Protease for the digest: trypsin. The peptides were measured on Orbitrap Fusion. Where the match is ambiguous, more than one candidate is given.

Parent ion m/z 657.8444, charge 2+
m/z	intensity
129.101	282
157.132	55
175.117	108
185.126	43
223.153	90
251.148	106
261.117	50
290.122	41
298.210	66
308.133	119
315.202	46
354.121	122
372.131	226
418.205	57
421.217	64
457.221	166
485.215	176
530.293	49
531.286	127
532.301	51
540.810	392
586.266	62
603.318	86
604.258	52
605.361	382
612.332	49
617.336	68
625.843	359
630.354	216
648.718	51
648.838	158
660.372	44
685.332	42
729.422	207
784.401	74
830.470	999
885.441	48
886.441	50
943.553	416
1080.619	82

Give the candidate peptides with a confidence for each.
M(+15.99)SHITVVLNER, 99%

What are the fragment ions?
y1+ 175.117; y3+ 418.205; y4+ 531.286; y5+ 630.354; y6+ 729.422; y7+ 830.470; y8+ 943.553; y9+ 1080.619; y9++ 540.810; b3+ 372.131; b4+ 485.215; b5+ 586.266; b6+ 685.332; b7+ 784.401; y9-NH3++ 532.301; b3-CH4SO+ 308.133; b3-H2O+ 354.121; b4-CH4SO+ 421.217; a4+ 457.221; prec-CH4SO++ 625.843; prec-H2O++ 648.838; internal HI-CO 223.153; internal HI 251.148

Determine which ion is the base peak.
At m/z 830.470 the ion is y7+, which denotes the last 7 residues (TVVLNER), charge 1+.

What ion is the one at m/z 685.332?
Ion b6+ is the peak at m/z 685.332: the first 6 residues (MSHITV), charge 1+.